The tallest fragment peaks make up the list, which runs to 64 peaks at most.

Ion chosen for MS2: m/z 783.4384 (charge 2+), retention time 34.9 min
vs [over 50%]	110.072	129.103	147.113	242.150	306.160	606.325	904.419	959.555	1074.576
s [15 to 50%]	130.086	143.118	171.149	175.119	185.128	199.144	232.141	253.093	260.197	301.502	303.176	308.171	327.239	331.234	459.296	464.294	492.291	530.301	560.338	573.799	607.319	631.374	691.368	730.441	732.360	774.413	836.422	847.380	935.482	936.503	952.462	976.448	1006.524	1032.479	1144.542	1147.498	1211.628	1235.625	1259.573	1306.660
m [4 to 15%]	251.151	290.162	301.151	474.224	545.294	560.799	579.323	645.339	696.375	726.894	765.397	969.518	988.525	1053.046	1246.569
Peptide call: LAGLHDGTAVATGAALK
How sure: 99%
Modified residues: none
Calculated monoisotopic mass: 1564.8573 Da
Precursor mass error: +3.2 ppm
Explained intensity: 64%
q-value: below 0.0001
Neutral mass: 1564.862 Da
Peaks accounted for:
110.07	immonium H
129.10	y1-H2O
130.09	y1-NH3
147.11	y1
185.13	b2
242.15	b3
251.15	int LH
253.09	int HD
260.20	y2
301.15	int ATGA
308.17	int GLH
331.23	y3
459.30	y5
464.29	a5
492.29	b5
545.29	b12-H2O 2+
560.34	y6
573.80	b13-H2O 2+
579.32	a6
606.33	y13 2+
607.32	b6
631.37	y7
691.37	y15 2+
726.89	y16 2+
730.44	y8
765.40	b8
836.42	b9
935.48	b10
959.56	y11
988.53	b11-H2O
1006.52	b11
1074.58	y12
1211.63	y13
1235.63	b14
1306.66	b15
Looks chimeric with: VVITKDETTIVDGAGDSDQVAGR, 3+, precursor 782.73. Ions: y1 175.12, b2 199.14, y2 232.14, y3 303.18, y5 530.30, y7 732.36, y12 1147.50, y13 1246.57

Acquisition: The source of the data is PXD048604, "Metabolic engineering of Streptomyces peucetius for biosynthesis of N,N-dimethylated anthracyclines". The sample analysed here came from Streptomyces peucetius subsp. caesius. Protein digestion was performed with trypsin. Instrument = Q Exactive HF; fragmentation = HCD.